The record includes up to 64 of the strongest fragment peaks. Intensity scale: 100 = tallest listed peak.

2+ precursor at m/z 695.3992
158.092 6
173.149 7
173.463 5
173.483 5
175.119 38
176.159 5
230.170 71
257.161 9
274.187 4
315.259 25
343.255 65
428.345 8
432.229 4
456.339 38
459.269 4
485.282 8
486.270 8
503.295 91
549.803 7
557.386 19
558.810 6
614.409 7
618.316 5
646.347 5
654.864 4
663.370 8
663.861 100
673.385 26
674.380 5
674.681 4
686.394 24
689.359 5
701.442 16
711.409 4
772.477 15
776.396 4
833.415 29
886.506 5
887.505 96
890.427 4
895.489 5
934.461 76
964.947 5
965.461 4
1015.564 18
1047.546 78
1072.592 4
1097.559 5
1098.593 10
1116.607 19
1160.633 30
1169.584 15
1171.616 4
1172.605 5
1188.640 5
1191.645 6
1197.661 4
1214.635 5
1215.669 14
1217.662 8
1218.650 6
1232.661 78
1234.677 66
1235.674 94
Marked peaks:
y1-NH3: 158.092
y1: 175.119
tag ion: 230.170
y2-NH3: 257.161
y2: 274.187
a1: 315.259
b1: 343.255
a2: 428.345
b2: 456.339
y4-H2O: 485.282
y4-NH3: 486.270
y4: 503.295
b3: 557.386
b4: 614.409
y5: 618.316
precursor-H2O^2+: 686.394
y6: 689.359
b5: 701.442
b6: 772.477
y7: 776.396
y8: 833.415
b7: 887.505
y9: 934.461
b8: 1015.564
y10: 1047.546
b9-H2O: 1098.593
b9: 1116.607
b10-H2O: 1197.661
Candidate: [TMT6plex]-LITGSADQTVR (prob. 0.99)
Modified residues: a TMT 6/10/11-plex tag on the N-terminus | Calculated monoisotopic mass: 1388.7826 Da | Precursor error: +0.9 ppm | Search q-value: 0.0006 | From protein: Eukaryotic translation initiation factor 3 subunit I (CHLRE_03g194400v5, A8IWL4) | Position in protein: 67-77 | Taxon: Chlamydomonas reinhardtii | Precursor neutral mass: 1388.784 Da | Order taken from the database: none

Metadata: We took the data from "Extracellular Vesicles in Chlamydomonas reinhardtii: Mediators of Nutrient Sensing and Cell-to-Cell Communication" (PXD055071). Organism: Chlamydomonas reinhardtii. Recorded for this sample: material: extracellular vesicles from culture medium. Digested with trypsin. How were the spectra acquired? On Orbitrap Fusion, using HCD.